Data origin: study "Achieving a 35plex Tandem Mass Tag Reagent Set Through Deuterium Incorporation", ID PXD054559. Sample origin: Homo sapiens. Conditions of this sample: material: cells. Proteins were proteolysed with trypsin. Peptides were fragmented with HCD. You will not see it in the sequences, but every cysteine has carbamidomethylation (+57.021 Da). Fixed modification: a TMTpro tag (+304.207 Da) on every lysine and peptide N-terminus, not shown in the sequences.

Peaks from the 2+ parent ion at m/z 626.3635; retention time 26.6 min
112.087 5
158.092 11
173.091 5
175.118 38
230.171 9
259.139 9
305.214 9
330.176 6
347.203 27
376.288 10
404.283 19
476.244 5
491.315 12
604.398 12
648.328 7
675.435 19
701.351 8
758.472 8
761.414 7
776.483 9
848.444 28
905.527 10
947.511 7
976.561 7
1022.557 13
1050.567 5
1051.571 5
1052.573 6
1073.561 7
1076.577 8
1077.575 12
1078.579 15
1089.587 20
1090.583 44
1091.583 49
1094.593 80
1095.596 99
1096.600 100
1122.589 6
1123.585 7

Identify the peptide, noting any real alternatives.
1. VSLATEATR, 99%

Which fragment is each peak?
175.118: y1+; 347.203: y3+; 476.244: y4+; 648.328: y6+; 761.414: y7+; 848.444: y8+; 404.283: b1+; 491.315: b2+; 604.398: b3+; 675.435: b4+; 776.483: b5+; 905.527: b6+; 976.561: b7+; 158.092: y1-NH3+; 259.139: y2-NH3+; 330.176: y3-NH3+; 758.472: b5-H2O+; 376.288: a1+; 112.087: immonium R-NH3; 305.214: tag ion